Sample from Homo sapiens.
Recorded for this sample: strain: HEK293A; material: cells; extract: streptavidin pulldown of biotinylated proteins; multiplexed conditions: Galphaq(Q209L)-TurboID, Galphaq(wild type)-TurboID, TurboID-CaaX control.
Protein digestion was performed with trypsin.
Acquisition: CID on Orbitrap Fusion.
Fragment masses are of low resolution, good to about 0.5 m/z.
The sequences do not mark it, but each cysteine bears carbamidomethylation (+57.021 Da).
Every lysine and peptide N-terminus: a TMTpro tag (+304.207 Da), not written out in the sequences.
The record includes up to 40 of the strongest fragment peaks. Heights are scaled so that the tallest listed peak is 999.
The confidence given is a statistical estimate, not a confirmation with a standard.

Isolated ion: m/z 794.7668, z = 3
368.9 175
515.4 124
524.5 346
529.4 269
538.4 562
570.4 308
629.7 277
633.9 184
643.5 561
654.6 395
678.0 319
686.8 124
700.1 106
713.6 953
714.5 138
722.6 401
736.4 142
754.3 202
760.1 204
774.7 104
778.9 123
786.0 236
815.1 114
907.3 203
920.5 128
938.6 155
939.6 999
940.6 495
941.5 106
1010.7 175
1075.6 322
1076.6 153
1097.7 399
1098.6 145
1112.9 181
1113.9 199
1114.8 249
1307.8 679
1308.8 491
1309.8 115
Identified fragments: 538.4: b8(2+), 570.4: b3, 643.5: y7, 654.6: y14(2+), 678.0: b11-H2O(2+), 686.8: b11(2+), 713.6: b12-H2O(2+), 714.5: y8, 722.6: b12(2+), 736.4: b5-H2O, 815.1: y17(2+), 907.3: y19(2+), 920.5: b7-H2O, 938.6: b7, 939.6: y10, 940.6: y10+i, 1010.7: y11, 1075.6: b8, 1076.6: b8+i, 1097.7: y12, 1098.6: y12+i, 1307.8: y14, 1308.8: y14+i
Plausible peptides:
1. HGAPSPSHPISAPQAAAAAALR: strong, 90%
PTMs: only the fixed ones | Molecular formula: C98[13C]7H169N31[15N]2O30 | Error: -4.3 ppm | Explained intensity: 72% | Cleavages seen: 9 of 21 | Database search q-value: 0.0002 | From protein: Nuclear pore complex protein Nup214 (NUP214, P35658) | Location: 1077-1098 | Protein's organism: Homo sapiens